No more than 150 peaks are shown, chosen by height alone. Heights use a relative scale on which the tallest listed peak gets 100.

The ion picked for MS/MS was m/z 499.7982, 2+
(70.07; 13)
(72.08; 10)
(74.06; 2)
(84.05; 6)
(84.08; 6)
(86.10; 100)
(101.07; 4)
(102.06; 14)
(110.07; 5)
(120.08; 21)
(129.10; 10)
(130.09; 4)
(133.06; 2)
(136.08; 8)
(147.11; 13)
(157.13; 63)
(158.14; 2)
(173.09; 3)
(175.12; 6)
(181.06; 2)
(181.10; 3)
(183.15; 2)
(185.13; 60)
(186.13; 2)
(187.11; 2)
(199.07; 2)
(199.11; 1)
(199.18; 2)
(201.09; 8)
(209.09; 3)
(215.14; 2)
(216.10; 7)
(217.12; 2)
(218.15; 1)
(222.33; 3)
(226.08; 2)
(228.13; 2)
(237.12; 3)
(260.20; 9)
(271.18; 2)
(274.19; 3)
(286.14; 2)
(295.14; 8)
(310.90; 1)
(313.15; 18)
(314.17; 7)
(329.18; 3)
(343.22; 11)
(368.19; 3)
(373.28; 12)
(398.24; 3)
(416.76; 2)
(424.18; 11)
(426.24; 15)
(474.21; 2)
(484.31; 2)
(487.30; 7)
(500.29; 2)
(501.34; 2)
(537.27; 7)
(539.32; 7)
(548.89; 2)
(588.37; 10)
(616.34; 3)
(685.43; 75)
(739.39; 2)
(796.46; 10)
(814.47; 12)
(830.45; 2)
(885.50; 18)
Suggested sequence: AIEPVQTLK, confident
Elemental formula: C45H79N11O14
Calculated mass: 997.5808 Da
Intensity explained: 70%
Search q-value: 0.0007
Protein: beta-galactosidase (SMACR_06980, A0A8S8ZLJ7)
Location: 599-607
Neutral mass: 997.582 Da
Residues the ladder does not order: A1-I2, V5-T7
Ion assignments:
m/z 70.07: P immonium
m/z 72.08: V immonium
m/z 74.06: T immonium
m/z 84.05: E-H2O immonium
m/z 84.08: K-NH3 immonium
m/z 86.10: L/I immonium
m/z 101.07: Q immonium
m/z 102.06: E immonium
m/z 129.10: y1-H2O
m/z 130.09: y1-NH3
m/z 147.11: y1
m/z 157.13: a2
m/z 158.14: a2 isotope
m/z 185.13: b2
m/z 186.13: b2 isotope
m/z 215.14: internal TL
m/z 228.13: internal VQ
m/z 260.20: y2
m/z 314.17: b3
m/z 329.18: internal VQT
m/z 343.22: y6^2+
m/z 426.24: internal PVQT
m/z 539.32: internal PVQTL
m/z 588.37: y5
m/z 685.43: y6
m/z 796.46: y7-H2O
m/z 814.47: y7

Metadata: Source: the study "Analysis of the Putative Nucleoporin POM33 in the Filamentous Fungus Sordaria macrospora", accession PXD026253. Sample species: Sordaria macrospora. Experimental condition: material: mycelium; medium: biomalt maize medium (BMM), liquid; time: 3 days growth; extract: anti-TagRFP-T pulldown, in-gel tryptic digest. Protease: trypsin. Instrument: Q Exactive HF. Charge deconvolution was applied to those fragments whose charge was readable.